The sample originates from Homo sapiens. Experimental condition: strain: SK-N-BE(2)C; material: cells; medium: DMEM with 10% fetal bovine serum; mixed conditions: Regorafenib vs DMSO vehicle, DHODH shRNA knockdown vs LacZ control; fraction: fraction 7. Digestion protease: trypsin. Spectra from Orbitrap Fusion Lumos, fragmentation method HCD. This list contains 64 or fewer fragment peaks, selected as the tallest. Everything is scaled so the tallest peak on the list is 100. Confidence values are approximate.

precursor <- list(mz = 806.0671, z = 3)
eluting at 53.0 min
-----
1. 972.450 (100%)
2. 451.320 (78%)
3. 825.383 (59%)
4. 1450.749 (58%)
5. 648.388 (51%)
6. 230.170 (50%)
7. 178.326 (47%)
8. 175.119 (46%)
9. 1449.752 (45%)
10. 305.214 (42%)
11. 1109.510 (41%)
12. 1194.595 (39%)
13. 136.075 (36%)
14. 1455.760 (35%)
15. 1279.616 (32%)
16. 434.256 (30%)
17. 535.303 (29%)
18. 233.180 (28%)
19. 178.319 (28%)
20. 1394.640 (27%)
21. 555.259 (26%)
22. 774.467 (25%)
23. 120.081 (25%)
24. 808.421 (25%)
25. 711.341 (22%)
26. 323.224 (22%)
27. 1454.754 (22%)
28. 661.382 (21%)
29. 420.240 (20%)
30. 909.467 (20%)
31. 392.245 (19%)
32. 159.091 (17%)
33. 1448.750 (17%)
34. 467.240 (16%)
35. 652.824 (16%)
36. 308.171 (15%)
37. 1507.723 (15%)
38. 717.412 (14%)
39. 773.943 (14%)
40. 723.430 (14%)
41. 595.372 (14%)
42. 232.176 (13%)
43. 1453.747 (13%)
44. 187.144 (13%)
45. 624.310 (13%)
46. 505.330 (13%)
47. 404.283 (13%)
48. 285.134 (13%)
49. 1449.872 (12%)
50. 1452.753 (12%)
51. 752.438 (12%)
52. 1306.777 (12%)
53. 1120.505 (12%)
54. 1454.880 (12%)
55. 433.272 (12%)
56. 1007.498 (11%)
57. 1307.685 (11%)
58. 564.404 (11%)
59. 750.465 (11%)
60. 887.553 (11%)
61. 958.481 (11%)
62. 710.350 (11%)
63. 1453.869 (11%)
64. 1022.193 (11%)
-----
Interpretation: (tmtpro)-ETLC(cam)TIDGLHFNSTYNAR
Conf.: 99%
Alternatives: n/a
Mods: a TMTpro tag on the N-terminus and carbamidomethylation on C4
Elemental formula: C98[13C]7H163N27[15N]2O34S
Calculated mass: 2415.1813 Da
Mass error: -0.8 ppm
Explained intensity: 46%
Bond coverage: 14 of 17
Neutral mass: 2415.179 Da
Residues the ladder does not order: T14-A17
Ions assigned: 972.450 y8; 825.383 y7; 648.388 b3; 175.119 y1; 305.214 whole tag; 1109.510 y9; 1194.595 b8; 136.075 imm. Y; 1279.616 y11; 434.256 b1; 535.303 b2; 1394.640 y12; 555.259 y9++; 120.081 imm. F; 808.421 b4; 711.341 y6; 909.467 b5; 308.171 internal GLH; 1507.723 y13; 624.310 y5; 285.134 internal HF; 1307.685 b9